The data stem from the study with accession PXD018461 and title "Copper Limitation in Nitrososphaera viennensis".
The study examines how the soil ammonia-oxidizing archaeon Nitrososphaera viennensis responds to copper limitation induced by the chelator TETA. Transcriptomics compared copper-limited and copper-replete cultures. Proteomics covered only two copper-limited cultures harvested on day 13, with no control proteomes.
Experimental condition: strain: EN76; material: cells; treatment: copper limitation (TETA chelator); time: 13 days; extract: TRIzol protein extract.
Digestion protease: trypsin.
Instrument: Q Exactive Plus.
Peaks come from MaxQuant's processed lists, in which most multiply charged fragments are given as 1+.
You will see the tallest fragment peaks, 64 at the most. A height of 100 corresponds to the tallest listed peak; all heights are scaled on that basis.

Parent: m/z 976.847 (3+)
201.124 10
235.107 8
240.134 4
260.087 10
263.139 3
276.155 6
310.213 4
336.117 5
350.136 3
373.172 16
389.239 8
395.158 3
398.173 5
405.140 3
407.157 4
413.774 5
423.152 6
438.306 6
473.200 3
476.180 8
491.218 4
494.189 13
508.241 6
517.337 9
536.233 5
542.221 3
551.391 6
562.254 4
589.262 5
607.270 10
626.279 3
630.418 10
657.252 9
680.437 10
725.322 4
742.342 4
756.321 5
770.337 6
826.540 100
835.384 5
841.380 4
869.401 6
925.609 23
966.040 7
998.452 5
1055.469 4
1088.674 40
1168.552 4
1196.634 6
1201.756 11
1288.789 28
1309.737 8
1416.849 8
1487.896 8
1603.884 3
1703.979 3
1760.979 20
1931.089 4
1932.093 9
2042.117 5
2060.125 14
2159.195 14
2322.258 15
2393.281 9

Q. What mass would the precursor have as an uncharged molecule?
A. Result 2927.519 Da; calc: (m/z − 1.00728) × 3.

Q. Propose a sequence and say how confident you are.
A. LSGDYAYVEGIGTDAQSLYVPVLKLEK (99%)

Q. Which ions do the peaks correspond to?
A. b2+ (201.124); internal YA (235.107); b3-H2O+ (240.134); internal SGD (260.087); internal YV (263.139); y2+ (276.155); internal PVL (310.213); internal GDY (336.117); internal DYA (350.136); b4+ (373.172); y3+ (389.239); internal YAY (398.173); internal GDYA (407.157); y7++ (413.774); internal SGDY (423.152); internal PVLK (438.306); a5+ (508.241); y4+ (517.337); b5+ (536.233); internal PVLKL (551.391); b6-H2O+ (589.262); b6+ (607.270); y5+ (630.418); internal PVLKLE (680.437); a7+ (742.342); b7+ (770.337); y7+ (826.540); b8+ (869.401); y8+ (925.609); y18++ (966.040); b9+ (998.452); b10+ (1055.469); y9+ (1088.674); b11+ (1168.552); y10+ (1201.756); y11+ (1288.789); y12+ (1416.849); y13+ (1487.896); y16+ (1760.979); y18+ (1931.089); y19-H2O+ (2042.117); y19+ (2060.125); y20+ (2159.195); y21+ (2322.258); y22+ (2393.281)

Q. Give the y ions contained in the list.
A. y2, y3, y4, y5, y7, y8, y9, y10, y11, y12, y13, y16, y18, y19, y20, y21 and y22.

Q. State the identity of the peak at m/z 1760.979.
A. The annotation at m/z 1760.979 is y16+, which stands for the last 16 residues (GTDAQSLYVPVLKLEK), charge 1+.

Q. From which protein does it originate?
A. Uncharacterized protein (NVIE_002310, A0A060HMM3), residues 75 to 101.

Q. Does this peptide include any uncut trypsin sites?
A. 1: after K24.